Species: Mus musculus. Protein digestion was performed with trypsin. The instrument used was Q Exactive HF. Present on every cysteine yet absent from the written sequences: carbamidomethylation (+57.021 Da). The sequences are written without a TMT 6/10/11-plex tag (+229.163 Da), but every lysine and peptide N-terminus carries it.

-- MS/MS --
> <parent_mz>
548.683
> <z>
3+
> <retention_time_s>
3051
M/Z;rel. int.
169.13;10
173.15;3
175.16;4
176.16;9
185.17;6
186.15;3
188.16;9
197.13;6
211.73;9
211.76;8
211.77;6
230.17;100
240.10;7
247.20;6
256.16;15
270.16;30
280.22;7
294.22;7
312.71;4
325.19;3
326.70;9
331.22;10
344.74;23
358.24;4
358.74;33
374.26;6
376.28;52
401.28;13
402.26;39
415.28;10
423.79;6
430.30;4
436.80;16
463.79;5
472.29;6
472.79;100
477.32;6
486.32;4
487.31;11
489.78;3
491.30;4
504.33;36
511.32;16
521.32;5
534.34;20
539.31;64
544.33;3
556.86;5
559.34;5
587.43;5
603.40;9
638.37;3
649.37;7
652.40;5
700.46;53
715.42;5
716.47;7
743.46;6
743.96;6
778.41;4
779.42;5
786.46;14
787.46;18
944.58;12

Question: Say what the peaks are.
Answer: y1 376.28; y2 504.33; y3 603.40; y4 700.46; b1 587.43; b1++ 294.22; b2 716.47; b2++ 358.74; b3++ 415.28; b4 944.58; b4++ 472.79; b5++ 521.32; y2-H2O 486.32; y2-NH3 487.31; b4-H2O++ 463.79; internal PVQ 325.19; tag ion 230.17

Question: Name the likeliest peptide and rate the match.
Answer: KELDPVQK
Assignment confidence: almost certain, 99%

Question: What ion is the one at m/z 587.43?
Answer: That peak, m/z 587.43, is b1: the first residue (K), charge 1+.

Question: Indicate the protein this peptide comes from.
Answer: ATP synthase peripheral stalk subunit F6, mitochondrial (Atp5pf, P97450), residues 34 to 41 (shared; other genes: 1).

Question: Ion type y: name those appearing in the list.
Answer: y1, y2, y3 and y4.